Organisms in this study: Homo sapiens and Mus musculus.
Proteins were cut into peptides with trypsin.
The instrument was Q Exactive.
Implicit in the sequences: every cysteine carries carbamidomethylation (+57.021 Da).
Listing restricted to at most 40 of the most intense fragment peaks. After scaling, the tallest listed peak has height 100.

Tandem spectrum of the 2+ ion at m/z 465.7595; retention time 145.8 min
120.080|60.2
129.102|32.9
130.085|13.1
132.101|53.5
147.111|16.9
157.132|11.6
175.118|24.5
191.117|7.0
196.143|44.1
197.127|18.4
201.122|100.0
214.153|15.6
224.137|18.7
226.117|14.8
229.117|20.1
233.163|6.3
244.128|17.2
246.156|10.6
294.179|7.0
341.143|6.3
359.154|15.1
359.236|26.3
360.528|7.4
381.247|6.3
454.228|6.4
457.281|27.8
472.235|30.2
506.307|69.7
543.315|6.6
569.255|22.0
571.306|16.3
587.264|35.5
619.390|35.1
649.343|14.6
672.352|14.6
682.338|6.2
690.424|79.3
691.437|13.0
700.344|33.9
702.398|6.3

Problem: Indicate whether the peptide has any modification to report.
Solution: Negative.

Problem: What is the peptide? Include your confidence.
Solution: DIDKDLVI - 0.98

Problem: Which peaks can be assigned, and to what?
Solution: 132.101: y1 | 201.122: a2 | 229.117: b2 | 359.154: internal DKD | 454.228: b4-H2O | 472.235: b4 | 569.255: b5-H2O | 587.264: b5 | 672.352: a6 | 682.338: b6-H2O | 700.344: b6 | 702.398: y6

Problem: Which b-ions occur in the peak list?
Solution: b2, b4, b5 and b6.

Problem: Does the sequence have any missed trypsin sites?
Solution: Yes: after K4 (1 in all).